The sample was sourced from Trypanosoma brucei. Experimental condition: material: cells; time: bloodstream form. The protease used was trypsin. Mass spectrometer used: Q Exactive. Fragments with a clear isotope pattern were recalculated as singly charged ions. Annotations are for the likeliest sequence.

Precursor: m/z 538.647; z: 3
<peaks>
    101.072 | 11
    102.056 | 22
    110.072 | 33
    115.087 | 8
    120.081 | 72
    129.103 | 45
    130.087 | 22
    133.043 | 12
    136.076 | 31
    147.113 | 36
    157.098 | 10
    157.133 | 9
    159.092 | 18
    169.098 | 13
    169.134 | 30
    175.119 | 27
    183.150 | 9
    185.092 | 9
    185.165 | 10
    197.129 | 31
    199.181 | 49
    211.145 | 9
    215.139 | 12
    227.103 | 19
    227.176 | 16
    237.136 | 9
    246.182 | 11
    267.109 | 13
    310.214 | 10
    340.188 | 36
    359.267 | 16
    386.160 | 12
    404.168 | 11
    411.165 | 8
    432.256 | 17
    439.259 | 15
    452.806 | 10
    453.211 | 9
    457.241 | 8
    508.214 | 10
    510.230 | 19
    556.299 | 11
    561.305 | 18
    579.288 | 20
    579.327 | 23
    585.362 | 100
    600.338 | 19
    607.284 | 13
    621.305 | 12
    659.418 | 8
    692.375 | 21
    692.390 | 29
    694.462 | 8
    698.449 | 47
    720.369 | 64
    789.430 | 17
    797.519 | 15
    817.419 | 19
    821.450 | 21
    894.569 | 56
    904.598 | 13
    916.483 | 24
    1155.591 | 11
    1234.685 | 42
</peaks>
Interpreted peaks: 585.362 (y(5)) | 720.369 (b(7)) | 894.569 (y(8)) | 698.449 (y(6)) | 129.103 (y(1)-H2O) | 147.113 (y(1)) | 340.188 (int LPE) | 110.072 (imm. H) | 916.483 (b(9)) | 102.056 (imm. E) | 130.087 (y(1)-NH3) | 692.375 (a(7)) | 579.288 (a(6)) | 510.230 (b(5)) | 817.419 (b(8)) | 789.430 (a(8)) | 359.267 (y(3)) | 439.259 (int VLPE) | 797.519 (y(7)) | 169.098 (b(2)-H2O) | 607.284 (b(6)) | 246.182 (y(2)) | 310.214 (int LPV) | 453.211 (b(4)) | 411.165 (int SHEG)
Possible sequences:
1. VSHEGPLPVLPELVK (confidence 99%)
Modifications: none
Formula: C75H124N18O21
Calculated mass: 1612.9188 Da
Protein: Uncharacterized protein (Tb03.30P12.360, Q57ZD7)
Location: 669-683
Order not fixed by the main ion series: V1-E4, P11-E12